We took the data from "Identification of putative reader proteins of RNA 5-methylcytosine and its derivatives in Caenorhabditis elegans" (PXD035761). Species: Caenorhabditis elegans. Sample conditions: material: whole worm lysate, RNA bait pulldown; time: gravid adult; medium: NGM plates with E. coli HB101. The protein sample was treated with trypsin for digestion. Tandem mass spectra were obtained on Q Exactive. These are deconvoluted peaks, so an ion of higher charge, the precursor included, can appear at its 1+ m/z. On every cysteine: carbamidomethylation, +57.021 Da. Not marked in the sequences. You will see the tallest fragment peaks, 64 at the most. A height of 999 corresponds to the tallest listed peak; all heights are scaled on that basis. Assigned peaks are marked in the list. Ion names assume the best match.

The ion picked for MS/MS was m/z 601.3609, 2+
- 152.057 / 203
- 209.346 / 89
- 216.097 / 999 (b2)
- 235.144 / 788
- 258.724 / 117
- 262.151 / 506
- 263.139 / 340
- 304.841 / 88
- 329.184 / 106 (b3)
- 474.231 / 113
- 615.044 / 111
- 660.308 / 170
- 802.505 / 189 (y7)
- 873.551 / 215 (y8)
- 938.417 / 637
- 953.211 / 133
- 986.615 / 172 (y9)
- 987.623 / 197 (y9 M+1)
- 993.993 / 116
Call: TNLASTLLQLK
Match confidence: fairly high
Modified residues: none
Share of listed intensity explained: 35%
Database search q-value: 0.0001
Protein: Probable pre-mRNA-splicing factor ATP-dependent RNA helicase mog-5 (mog-5, Q09530)
Position in protein: 898-908
Order not shown by the fragments: T1-N2, S5-K11